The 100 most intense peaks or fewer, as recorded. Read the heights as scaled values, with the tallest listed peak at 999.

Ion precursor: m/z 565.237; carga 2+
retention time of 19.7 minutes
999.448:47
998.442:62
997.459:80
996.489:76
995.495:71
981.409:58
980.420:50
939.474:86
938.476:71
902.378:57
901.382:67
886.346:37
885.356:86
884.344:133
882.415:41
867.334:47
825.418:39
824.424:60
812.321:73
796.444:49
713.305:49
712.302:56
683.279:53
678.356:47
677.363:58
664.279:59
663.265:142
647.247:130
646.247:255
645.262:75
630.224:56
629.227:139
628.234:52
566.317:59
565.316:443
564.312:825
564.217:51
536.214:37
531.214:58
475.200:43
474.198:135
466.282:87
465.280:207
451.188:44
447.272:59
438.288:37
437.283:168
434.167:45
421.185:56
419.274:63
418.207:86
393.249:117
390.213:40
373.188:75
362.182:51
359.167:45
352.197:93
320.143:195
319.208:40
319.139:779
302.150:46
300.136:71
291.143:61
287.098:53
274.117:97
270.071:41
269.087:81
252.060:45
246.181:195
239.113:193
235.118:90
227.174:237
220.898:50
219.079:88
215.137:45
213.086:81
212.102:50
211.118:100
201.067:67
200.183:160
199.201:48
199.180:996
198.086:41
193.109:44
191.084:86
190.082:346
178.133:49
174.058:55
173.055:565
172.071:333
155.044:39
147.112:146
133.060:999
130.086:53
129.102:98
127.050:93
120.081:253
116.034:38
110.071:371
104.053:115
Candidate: MSVEFDNC[Carbamidomethyl]K
How sure: good, 90%
Alternative assignments: none found
Matched intensity: 9%
Bonds covered: 6 of 8
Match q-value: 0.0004
Protein: Chaperonin 60 subunit beta 1, chloroplastic (CPN60B1, P21240)
Position in protein: 265-273
Taxon: Arabidopsis thaliana
Measured neutral mass: 1128.459 Da
Peak identities: y1 (147.112) | y3 (421.185) | y4 (536.214) | y5 (683.279) | y6 (812.321) | b2 (219.079) | y1-H2O (129.102) | y1-NH3 (130.086) | y8-H2O (980.420) | b2-H2O (201.067) | b3-H2O (300.136) | imm(M) (104.053) | imm(F) (120.081)

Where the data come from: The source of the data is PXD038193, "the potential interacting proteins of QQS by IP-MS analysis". Organism of origin: Arabidopsis thaliana. Sample details: material: anthers; time: flower stage 12-15; genotype: QQS overexpression (35S:QQS-GFP); extract: anti-GFP immunoprecipitation. Enzymatic digestion was performed using trypsin. Acquired on LTQ with HCD.